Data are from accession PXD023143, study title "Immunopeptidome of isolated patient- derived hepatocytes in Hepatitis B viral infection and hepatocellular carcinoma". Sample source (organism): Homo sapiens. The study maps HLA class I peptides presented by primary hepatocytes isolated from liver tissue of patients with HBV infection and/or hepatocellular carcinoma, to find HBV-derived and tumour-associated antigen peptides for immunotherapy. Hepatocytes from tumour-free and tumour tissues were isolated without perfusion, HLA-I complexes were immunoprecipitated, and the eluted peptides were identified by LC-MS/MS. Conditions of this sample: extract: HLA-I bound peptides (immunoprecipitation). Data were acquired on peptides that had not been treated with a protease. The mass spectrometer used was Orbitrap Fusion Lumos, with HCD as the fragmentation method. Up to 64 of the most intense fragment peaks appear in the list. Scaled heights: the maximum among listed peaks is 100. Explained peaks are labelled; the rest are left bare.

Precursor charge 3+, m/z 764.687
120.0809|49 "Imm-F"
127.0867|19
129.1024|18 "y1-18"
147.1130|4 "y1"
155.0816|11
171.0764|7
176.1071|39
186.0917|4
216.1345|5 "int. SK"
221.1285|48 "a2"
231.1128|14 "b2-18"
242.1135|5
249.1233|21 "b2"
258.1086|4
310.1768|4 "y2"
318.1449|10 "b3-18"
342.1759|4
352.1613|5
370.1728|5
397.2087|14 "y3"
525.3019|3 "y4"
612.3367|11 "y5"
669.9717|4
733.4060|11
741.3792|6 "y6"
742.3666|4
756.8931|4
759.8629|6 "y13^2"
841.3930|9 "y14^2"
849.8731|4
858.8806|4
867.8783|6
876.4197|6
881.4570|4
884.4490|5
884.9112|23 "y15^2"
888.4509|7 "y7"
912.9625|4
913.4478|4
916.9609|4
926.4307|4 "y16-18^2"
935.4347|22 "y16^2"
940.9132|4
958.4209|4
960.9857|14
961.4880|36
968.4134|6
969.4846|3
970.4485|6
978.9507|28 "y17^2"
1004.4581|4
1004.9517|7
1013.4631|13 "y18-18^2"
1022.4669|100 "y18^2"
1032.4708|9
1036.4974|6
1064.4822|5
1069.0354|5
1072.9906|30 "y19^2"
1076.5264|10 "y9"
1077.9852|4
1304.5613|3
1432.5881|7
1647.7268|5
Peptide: FTSSTSYNRGDSTFESKSYK [99%]
Calculated mass: 2291.0342 Da | Matched intensity: 61% | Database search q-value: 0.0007 | From protein: Fibrinogen alpha chain (FGA, P02671) | Residues: 583-602 | Observed mass: 2291.039 Da | Order not fixed by the main ion series: N8-D11, S12-T13